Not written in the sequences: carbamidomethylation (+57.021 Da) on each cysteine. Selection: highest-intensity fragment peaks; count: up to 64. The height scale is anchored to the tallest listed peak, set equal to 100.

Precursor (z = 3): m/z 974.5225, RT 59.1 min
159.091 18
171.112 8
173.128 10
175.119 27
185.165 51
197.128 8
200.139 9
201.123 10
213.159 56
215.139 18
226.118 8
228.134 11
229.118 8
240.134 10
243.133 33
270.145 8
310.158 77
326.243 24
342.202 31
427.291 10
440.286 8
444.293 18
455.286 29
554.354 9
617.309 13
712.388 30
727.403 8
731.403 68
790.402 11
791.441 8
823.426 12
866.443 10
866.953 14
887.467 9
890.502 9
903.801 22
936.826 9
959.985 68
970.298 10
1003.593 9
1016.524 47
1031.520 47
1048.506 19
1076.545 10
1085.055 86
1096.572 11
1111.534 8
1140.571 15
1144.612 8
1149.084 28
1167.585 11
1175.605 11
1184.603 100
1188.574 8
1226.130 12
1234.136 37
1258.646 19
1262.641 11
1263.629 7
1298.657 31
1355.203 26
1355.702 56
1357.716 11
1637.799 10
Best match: LVLEVAQHLGENTVRTIAMDGTEGLVR
Estimated probability: 99%
Calculated monoisotopic mass: 2920.5440 Da
Mass error: +0.6 ppm
Intensity explained: 71%
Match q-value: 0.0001
Neutral mass: 2920.546 Da
Peak identities: internal VA = 171.112 | internal TV-CO = 173.128 | y1 = 175.119 | a2 = 185.165 | internal TI-H2O = 197.128 | internal TV = 201.123 | b2 = 213.159 | internal TI = 215.139 | internal EV = 229.118 | internal LE = 243.133 | b3 = 326.243 | internal VLE = 342.202 | a4 = 427.291 | y4 = 444.293 | b4 = 455.286 | b5 = 554.354 | y7 = 731.403 | y16²⁺ = 866.953 | b8 = 890.502 | y25³⁺ = 903.801 | y26³⁺ = 936.826 | y18²⁺ = 959.985 | b9 = 1003.593 | y19²⁺ = 1016.524 | y10 = 1048.506 | y20-NH3²⁺ = 1076.545 | y20²⁺ = 1085.055 | y21-NH3²⁺ = 1140.571 | y21²⁺ = 1149.084 | y22-H2O²⁺ = 1175.605 | y22²⁺ = 1184.603 | y23²⁺ = 1234.136 | y12 = 1262.641 | y24²⁺ = 1298.657 | y25²⁺ = 1355.203 | y25²⁺+i = 1355.702

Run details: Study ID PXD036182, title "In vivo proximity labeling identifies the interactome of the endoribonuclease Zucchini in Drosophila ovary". The biological source of the sample is Drosophila melanogaster. The sample: material: ovary; genotype: transgenic Zucchini-TurboID; treatment: bait: Zucchini-TurboID; extract: streptavidin-enriched biotinylated peptides. Digest: trypsin. Note that the data were acquired on Orbitrap Eclipse with HCD fragmentation.